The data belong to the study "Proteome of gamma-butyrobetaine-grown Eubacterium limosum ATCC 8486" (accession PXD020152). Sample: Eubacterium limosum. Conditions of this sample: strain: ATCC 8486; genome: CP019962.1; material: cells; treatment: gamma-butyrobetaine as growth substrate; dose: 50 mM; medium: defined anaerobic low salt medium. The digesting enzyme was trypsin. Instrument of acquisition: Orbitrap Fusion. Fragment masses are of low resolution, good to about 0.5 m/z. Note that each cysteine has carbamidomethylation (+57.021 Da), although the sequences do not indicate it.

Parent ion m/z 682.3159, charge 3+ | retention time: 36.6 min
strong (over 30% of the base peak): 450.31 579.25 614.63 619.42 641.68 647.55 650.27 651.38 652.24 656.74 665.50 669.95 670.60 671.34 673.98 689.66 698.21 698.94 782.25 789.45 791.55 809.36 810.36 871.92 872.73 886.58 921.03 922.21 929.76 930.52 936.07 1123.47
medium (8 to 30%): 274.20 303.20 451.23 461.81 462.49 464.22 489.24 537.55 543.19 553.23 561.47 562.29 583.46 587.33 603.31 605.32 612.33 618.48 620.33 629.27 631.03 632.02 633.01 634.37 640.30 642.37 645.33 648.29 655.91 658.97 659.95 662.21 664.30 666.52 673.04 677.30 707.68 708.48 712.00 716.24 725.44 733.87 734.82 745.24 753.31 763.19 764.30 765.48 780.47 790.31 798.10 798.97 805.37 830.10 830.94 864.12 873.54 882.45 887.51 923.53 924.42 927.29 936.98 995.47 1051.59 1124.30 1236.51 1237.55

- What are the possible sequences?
  SVNYGELCAEIETEFQR
Probability: 99%
Not ruled out: none

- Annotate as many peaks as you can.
  303.20 y2; 450.31 y3; 451.23 y3 13C; 464.22 b4; 579.25 y4; 641.68 y10++; 650.27 b6; 698.21 y11++; 733.87 b13++; 789.45 b14-H2O++; 791.55 y13++; 809.36 y6; 871.92 b15++; 872.73 y14++; 929.76 y15++; 936.07 b16++; 1051.59 y8; 1123.47 b10; 1124.30 b10 13C; 1236.51 b11

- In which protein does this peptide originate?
  Bifunctional folate synthesis protein (B2M23_09820, A0AAC9W388), residues 50 to 66; it is shared, with other genes numbering 2.